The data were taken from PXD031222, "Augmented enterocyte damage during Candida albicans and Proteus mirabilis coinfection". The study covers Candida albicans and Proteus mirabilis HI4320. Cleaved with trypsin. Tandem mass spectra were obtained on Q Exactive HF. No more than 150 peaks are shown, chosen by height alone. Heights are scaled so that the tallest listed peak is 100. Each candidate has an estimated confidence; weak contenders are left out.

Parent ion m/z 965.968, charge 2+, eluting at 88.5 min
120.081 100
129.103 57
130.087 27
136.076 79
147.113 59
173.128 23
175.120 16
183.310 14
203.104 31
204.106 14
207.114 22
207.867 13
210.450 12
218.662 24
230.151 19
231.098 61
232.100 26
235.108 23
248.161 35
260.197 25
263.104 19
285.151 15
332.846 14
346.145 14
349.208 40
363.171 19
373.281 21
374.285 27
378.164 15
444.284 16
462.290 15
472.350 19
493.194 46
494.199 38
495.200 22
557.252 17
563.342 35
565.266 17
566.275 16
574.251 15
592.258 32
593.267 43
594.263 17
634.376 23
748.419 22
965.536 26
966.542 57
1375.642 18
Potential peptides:
* FSTGYAQQNWNATLTTK (99%)
PTMs: none
Formula: C86H127N23O28
Observed mass: 1929.921 Da
Order taken from the database: F1-S2, T3-W10
Annotation:
mz,ion
120.081,imm F
129.103,y(1)-H2O
130.087,y(1)-NH3
136.076,imm Y
147.113,y(1)
203.104,int TT
207.114,a(2)
230.151,y(2)-H2O
235.108,b(2)
248.161,y(2)
349.208,y(3)
444.284,y(4)-H2O
462.290,y(4)
563.342,y(5)
634.376,y(6)
748.419,y(7)